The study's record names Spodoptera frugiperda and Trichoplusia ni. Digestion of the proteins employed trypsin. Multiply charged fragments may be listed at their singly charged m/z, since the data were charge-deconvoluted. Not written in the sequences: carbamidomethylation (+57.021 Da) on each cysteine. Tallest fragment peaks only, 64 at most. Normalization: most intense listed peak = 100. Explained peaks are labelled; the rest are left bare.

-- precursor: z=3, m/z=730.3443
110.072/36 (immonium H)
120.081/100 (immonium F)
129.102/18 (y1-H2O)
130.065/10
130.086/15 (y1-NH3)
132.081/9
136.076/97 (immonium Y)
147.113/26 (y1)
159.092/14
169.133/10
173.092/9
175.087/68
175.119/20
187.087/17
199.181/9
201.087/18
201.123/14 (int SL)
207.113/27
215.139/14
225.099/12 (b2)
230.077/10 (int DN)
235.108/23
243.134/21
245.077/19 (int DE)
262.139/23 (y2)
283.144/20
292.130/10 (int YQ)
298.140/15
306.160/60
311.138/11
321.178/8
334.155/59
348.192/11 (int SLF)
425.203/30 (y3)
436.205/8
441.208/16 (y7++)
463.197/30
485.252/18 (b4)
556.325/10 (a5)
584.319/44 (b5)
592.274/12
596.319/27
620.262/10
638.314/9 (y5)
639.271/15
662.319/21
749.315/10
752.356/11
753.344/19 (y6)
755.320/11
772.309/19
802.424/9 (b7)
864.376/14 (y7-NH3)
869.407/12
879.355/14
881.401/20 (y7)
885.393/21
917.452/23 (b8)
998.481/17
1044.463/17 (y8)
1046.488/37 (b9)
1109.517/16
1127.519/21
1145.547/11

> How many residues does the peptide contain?
18 residues.

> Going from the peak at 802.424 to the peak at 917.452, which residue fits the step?
The difference is 115.028, which corresponds to aspartate (D), residue mass 115.027.

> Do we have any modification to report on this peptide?
No, nothing to report.

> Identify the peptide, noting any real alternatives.
HSLFVFADEVYQDNVYDK
Assignment confidence: 99%

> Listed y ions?
y1, y2, y3, y5, y6, y7 and y8.

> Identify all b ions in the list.
b2, b4, b5, b7, b8 and b9.

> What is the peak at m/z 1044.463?
That peak, m/z 1044.463, is y8: the last 8 residues (YQDNVYDK), charge 1+.

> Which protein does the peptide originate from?
alanine transaminase (LOC118272351, A0A9R0D8L3, Spodoptera frugiperda), residues 294 to 311 (not unique: other genes encoding it, 1).